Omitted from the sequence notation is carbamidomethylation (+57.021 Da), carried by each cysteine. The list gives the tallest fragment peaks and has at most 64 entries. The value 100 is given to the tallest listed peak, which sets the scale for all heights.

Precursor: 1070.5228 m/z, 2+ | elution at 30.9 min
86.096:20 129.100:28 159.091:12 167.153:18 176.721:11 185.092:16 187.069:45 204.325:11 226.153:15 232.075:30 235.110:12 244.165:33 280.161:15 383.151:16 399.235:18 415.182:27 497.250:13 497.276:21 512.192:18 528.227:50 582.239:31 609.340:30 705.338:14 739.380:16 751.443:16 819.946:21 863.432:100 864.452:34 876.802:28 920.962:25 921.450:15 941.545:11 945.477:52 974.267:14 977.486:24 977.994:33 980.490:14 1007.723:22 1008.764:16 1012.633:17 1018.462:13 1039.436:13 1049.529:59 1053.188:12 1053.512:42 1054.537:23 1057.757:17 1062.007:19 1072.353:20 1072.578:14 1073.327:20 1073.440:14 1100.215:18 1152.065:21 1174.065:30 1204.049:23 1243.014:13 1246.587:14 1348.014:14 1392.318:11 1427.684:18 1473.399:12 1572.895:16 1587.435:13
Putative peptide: ADLDPSLDFLDSLEHDIPK
Confidence in the match: 90%
PTMs: none
Formula: C95H146N22O34
Monoisotopic mass: 2139.0372 Da
Mass error: -2.9 ppm
Explained intensity: 32%
Bond coverage: 6 of 18
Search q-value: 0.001
Species: Equus caballus
Measured neutral mass: 2139.031 Da
Order not shown by the fragments: A1-D2, P5-L10, D11-E14, H15-I17, P18-K19
Ion assignments: y15 2+ 863.43, b2 187.07, y9 1053.51, y2 244.17, y17 2+ iso1 977.99, y5 609.34, y1-H2O 129.10, b4 415.18, y16 2+ 920.96, y17 2+ 977.49, imm. L/I 86.10, precursor-NH3 2+ 1062.01, y2-H2O 226.15, y8-NH3 921.45

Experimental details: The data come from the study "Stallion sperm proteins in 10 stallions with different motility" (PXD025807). The sample material stems from Equus caballus. Digestion protease: trypsin. Fragmentation type: CID.